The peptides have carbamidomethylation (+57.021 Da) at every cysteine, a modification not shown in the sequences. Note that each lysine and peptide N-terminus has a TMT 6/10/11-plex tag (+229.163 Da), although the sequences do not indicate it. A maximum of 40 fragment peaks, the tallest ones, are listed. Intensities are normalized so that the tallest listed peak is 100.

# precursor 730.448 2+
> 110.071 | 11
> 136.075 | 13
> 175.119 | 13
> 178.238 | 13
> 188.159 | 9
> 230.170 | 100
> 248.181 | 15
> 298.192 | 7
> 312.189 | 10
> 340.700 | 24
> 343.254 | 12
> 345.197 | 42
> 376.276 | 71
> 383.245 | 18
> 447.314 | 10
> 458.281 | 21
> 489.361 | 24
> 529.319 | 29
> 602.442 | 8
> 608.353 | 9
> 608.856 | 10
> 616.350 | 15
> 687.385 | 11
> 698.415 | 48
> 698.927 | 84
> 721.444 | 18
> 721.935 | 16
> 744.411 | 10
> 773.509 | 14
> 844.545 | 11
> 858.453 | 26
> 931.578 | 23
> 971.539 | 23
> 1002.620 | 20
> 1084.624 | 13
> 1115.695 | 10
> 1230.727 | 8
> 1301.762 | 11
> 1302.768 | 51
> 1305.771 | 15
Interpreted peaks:
376.28 y1
489.36 y2
602.44 y3
773.51 y5
844.55 y6
931.58 y7
1002.62 y8
1115.70 y9
345.20 b1
458.28 b2
529.32 b3
616.35 b4
687.39 b5
744.41 b6
858.45 b7
971.54 b8
1084.62 b9
721.44 prec-H2O 2+
721.94 prec-NH3 2+
230.17 whole tag
Potential peptides:
  DLASAGNLLK, probability 99%
Mods: only the fixed ones; Formula: C59[13C]8H116N14[15N]2O19; Monoisotopic mass: 1458.8812 Da; Intensity explained: 56%; Backbone bonds with an ion: 9 of 9; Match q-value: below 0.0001; Species: Felis catus; Measured neutral mass: 1458.881 Da; Residues the ladder does not order: none

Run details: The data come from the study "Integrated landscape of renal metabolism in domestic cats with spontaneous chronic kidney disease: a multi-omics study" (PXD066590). Organism of origin: Felis catus. Sample details: material: kidney cortex. The digestion used trypsin. The instrument used was Orbitrap Fusion Lumos.